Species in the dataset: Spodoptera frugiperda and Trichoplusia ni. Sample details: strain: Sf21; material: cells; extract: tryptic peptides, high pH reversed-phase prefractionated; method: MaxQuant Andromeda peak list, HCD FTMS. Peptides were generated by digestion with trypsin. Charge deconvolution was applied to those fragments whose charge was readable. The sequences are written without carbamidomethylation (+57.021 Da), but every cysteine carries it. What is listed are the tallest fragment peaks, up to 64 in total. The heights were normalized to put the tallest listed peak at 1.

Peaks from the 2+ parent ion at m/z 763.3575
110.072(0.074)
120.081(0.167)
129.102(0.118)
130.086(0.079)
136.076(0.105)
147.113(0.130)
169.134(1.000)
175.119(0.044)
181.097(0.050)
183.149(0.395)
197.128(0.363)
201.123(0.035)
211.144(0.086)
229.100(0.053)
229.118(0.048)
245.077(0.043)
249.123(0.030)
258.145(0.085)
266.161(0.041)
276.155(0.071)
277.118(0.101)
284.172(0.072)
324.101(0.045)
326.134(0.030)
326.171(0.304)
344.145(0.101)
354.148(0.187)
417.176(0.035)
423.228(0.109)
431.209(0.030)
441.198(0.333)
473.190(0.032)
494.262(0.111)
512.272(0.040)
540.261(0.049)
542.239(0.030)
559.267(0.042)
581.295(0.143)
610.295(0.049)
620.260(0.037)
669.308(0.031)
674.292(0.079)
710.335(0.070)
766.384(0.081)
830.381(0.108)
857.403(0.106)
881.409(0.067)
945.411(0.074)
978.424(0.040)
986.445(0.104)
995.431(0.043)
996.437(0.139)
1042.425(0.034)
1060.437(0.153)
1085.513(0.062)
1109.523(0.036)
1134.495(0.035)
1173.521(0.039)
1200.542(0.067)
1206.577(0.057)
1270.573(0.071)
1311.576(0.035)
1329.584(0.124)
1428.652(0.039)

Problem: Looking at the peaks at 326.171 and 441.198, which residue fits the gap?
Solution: Difference 115.027, in line with aspartate (D) (residue mass 115.027).

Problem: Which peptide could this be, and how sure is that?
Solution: PVEDVEFESAFEK (confidence 99%)

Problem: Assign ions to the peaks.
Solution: 120.081: imm(F), 129.102: y1-H2O, 130.086: y1-NH3, 147.113: y1, 169.134: a2, 197.128: b2, 201.123: int VE-CO, 229.118: int VE, 245.077: int ED, 249.123: int EF-CO, 258.145: y2-H2O, 276.155: y2, 277.118: int EF, 326.134: int VED-H2O, 326.171: b3, 344.145: int VED, 423.228: y3, 441.198: b4, 473.190: int EDVE, 494.262: y4, 512.272: a5, 540.261: b5, 581.295: y5, 669.308: b6, 710.335: y6, 857.403: y7, 945.411: b8, 986.445: y8, 1085.513: y9, 1200.542: y10, 1311.576: y11-H2O, 1329.584: y11, 1428.652: y12